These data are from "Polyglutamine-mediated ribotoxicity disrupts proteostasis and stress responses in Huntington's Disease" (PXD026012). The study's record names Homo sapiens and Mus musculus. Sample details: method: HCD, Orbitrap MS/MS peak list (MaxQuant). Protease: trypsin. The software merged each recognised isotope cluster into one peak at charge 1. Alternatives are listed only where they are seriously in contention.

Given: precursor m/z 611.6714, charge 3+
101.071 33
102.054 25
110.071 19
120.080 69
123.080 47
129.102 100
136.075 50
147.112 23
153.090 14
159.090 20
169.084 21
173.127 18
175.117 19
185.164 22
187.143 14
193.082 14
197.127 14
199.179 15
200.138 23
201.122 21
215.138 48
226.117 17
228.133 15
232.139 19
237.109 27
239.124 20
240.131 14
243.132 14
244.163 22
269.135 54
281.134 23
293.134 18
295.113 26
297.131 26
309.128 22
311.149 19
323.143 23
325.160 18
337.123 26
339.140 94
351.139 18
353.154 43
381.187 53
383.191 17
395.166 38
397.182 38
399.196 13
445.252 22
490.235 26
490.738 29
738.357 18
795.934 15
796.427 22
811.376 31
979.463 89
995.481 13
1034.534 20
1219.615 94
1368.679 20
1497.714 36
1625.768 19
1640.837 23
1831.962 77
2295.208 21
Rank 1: ELSALVKIPAGEDYSLK
How sure: 0.90
Theoretical neutral mass: 1831.9931 Da
Cleavages seen: 4 of 16
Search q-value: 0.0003
Protein's organism: Mus musculus
Precursor neutral mass: 1831.992 Da
Order taken from the database: E1-L2, S3-I8, P9-A10, G11-L16
Fragment matches:
  102.05 a1
  129.10 y1-H2O
  136.08 imm Y
  147.11 y1
  215.14 a2
  243.13 b2
  383.19 b4-H2O
  397.18 y7-H2O 2+
  490.24 y9 2+
  490.74 y9 2+ isotope
  795.93 y15 2+
  811.38 y7
  979.46 y9